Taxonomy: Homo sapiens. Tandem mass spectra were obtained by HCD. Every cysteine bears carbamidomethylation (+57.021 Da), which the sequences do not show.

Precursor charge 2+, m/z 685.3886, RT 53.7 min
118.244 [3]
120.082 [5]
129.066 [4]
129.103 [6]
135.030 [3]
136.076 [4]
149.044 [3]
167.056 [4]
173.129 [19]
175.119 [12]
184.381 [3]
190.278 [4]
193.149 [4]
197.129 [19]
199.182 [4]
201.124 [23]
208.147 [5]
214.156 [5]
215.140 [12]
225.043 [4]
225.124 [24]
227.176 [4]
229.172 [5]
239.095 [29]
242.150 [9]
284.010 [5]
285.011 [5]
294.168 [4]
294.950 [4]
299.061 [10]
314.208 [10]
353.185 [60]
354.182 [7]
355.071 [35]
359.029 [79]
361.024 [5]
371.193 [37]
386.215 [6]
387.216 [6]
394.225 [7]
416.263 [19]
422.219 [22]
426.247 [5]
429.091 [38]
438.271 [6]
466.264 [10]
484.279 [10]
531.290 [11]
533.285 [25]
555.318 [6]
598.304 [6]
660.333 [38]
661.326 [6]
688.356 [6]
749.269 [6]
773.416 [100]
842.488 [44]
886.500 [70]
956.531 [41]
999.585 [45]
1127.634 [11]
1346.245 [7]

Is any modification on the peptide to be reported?
Modifications to report: none.

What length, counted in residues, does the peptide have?
It has 11 residues.

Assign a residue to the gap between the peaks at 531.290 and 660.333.
The peaks are 129.043 apart, matching glutamate (E) with residue mass 129.043.

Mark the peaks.
175.12 y1; 199.18 int. II-CO; 214.16 int. LQ-CO; 215.14 a2; 225.12 b2-H2O; 227.18 int. II; 242.15 int. LQ; 353.19 b3-H2O; 371.19 b3; 387.22 y6++; 416.26 y3; 466.26 b4-H2O; 484.28 b4; 531.29 y4; 555.32 y9-H2O++; 660.33 y5; 773.42 y6; 886.50 y7; 999.59 y8; 1127.63 y9

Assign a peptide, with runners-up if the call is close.
ELQIILEDLQR - almost certain, 99%

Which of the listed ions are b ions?
b3 and b4.

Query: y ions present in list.
y1, y3, y4, y5, y6, y7, y8 and y9.